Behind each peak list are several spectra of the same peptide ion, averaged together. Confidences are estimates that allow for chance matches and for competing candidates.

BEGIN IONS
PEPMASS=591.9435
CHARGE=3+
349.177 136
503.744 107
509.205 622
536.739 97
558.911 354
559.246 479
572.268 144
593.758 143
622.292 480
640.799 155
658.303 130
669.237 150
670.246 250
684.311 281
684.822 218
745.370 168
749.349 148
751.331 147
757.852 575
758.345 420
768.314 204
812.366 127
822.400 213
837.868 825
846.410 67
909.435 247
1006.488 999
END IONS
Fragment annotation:
349.177  y3
503.744  y9^2
509.205  y4
558.911  y14^3
559.246  y14^3+i
572.268  y10^2
622.292  y5
640.799  y11^2
658.303  int(PSSILC[Carbamidomethyl])
684.311  y12^2
684.822  y12^2+i
749.349  y13-17^2
757.852  y13^2
758.345  y13^2+i
768.314  b6
822.400  y7
837.868  y14^2
909.435  y8
1006.488  y9
Proposed sequence: VC[Carbamidomethyl]FSHHPSSILC[Carbamidomethyl]SSR, confident
Formula: C74H116N24O23S2 | Calculated monoisotopic mass: 1772.8087 Da | Explained intensity: 85% | Residues whose order the peaks leave open: S9-I10, S13-R15

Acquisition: Organism of origin: Zea mays. Which fragmentation method? CID.